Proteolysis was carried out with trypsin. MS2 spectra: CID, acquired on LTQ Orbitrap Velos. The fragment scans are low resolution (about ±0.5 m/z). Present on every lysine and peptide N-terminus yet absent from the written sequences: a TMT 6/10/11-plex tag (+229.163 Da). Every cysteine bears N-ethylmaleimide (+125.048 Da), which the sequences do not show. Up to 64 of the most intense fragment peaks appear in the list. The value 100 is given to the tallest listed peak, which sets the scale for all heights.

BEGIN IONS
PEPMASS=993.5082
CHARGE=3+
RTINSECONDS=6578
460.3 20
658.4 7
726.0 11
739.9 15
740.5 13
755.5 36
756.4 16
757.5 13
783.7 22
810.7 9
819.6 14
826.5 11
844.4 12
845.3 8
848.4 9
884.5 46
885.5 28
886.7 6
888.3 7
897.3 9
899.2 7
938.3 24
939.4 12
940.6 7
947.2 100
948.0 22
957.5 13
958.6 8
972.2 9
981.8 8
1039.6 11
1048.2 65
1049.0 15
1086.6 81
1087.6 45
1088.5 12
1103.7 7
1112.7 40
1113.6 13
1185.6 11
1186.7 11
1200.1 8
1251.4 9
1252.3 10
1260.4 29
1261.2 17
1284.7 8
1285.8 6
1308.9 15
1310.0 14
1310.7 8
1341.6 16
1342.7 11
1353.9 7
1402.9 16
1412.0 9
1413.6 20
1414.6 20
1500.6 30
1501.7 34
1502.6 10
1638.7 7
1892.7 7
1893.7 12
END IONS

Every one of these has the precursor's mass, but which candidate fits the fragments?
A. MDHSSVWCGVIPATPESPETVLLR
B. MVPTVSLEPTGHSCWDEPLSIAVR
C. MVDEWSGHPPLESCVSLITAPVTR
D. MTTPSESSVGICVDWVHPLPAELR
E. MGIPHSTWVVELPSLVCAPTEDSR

The answer is MVPTVSLEPTGHSCWDEPLSIAVR, option B. Ion matches (b and y): 4 for A, 25 for B, 9 for C, 3 for D and 5 for E.

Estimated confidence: 0.99
Annotation:
460.3: b(2)+
739.9: b(12)++
755.5: y(7)+
756.4: y(7)+ isotope
783.7: b(13)++
819.6: y(13)++
826.5: b(6)-H2O+
844.4: b(6)+
845.3: b(6)+ isotope
884.5: y(8)+
885.5: y(8)+ isotope
888.3: b(14)-H2O++
897.3: b(14)++
947.2: y(16)++
957.5: b(7)+
958.6: b(7)+ isotope
1048.2: b(16)++
1086.6: b(8)+
1087.6: b(8)+ isotope
1103.7: b(17)-H2O++
1112.7: b(17)++
1185.6: y(10)+
1252.3: b(20)-H2O++
1260.4: y(22)++
1284.7: b(10)+
1285.8: b(10)+ isotope
1341.6: b(11)+
1342.7: b(11)+ isotope
1402.9: b(23)++
1413.6: y(11)+
1414.6: y(11)+ isotope
1500.6: y(12)+
1501.7: y(12)+ isotope
1892.7: y(16)+